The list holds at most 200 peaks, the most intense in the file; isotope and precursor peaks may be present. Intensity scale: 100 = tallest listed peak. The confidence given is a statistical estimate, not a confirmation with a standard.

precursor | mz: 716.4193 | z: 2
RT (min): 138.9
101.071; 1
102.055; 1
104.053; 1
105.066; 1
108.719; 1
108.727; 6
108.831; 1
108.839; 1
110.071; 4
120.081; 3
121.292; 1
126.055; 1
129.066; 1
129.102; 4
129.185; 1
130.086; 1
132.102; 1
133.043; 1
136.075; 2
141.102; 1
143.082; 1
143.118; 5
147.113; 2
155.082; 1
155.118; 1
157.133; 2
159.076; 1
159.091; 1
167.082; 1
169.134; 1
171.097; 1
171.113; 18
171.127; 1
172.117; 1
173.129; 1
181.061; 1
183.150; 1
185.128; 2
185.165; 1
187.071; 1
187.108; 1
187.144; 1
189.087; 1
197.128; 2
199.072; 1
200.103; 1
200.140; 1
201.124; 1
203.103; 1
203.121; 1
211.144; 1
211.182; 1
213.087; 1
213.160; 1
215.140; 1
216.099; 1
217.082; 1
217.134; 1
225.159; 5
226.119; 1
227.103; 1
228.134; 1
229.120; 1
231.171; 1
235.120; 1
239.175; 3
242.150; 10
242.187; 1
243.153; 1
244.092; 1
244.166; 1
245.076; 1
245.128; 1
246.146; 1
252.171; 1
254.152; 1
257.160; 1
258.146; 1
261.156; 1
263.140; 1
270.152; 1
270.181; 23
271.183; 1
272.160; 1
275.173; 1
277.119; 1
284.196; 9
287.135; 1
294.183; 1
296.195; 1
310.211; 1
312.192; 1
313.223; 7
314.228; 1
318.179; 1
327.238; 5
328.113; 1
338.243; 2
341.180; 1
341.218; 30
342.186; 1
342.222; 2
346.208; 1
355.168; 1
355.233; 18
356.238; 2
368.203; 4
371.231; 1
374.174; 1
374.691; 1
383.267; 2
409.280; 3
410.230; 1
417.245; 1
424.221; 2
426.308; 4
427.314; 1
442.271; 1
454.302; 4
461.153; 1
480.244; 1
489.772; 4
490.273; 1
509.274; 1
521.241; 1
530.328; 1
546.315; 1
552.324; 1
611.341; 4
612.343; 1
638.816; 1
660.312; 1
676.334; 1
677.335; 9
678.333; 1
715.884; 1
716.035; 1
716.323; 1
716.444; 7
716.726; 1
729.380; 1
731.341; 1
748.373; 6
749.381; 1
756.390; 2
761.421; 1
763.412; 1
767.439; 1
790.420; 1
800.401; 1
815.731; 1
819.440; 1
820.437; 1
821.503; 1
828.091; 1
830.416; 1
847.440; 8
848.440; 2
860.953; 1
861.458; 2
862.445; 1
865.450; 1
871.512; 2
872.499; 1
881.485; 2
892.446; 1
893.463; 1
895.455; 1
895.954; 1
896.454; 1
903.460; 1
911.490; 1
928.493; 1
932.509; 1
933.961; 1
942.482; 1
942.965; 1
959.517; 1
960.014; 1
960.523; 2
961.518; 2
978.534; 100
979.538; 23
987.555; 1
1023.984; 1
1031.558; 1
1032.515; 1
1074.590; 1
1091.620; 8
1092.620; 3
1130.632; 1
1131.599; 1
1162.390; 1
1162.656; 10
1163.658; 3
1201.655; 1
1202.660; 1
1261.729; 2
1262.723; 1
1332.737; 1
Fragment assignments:
132.102  y1
143.118  a2
157.133  internal-AI-CO
159.076  internal-DA-CO
171.113  b2
172.117  b2 M+1
183.150  internal-IP-CO
185.128  internal-AI
187.071  internal-DA
211.144  internal-IP
213.087  internal-PD
213.160  y2-H2O
231.171  y2
242.150  internal-AVA
242.187  a3
243.153  internal-AVA M+1
252.171  b3-H2O
270.181  b3
271.183  b3 M+1
284.196  y3-H2O
313.223  a4
314.228  a4 M+1
341.218  b4
342.222  b4 M+1
355.233  internal-AVAI
356.238  internal-AVAI M+1
368.203  internal-PNR
426.308  a5
427.314  a5 M+1
454.302  b5
480.244  internal-PPDAV
489.772  y9++
490.273  y9++ M+1
546.315  y10++
611.341  y6
612.343  y6 M+1
677.335  internal-PNRPPD
678.333  internal-PNRPPD M+1
767.439  y7
821.503  b8
881.485  y8
960.523  y9-H2O
961.518  y9-H2O M+1
978.534  y9
979.538  y9 M+1
1074.590  y10-NH3
1091.620  y10
1092.620  y10 M+1
1130.632  b11
1162.656  y11
1163.658  y11 M+1
1261.729  y12
1262.723  y12 M+1
Top candidate: VAVAIPNRPPDAVL
Estimated confidence: 0.99
Close rivals: none
Mods: none
Formula: C65H110N18O18
Monoisotopic mass: 1430.8245 Da
Mass error: -0.4 ppm
Bond coverage: 10 of 13
Observed mass: 1430.824 Da
Order not fixed by the main ion series: V1-A2, P9-D11

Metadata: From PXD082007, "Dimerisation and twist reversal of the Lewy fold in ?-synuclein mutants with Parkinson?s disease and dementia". The sample under study is from Homo sapiens. Conditions of this sample: material: brain; extract: sarkosyl-insoluble fraction; method: label-free LC-MS/MS, Q Exactive Plus. The protease used was trypsin. Ions fragmented via HCD.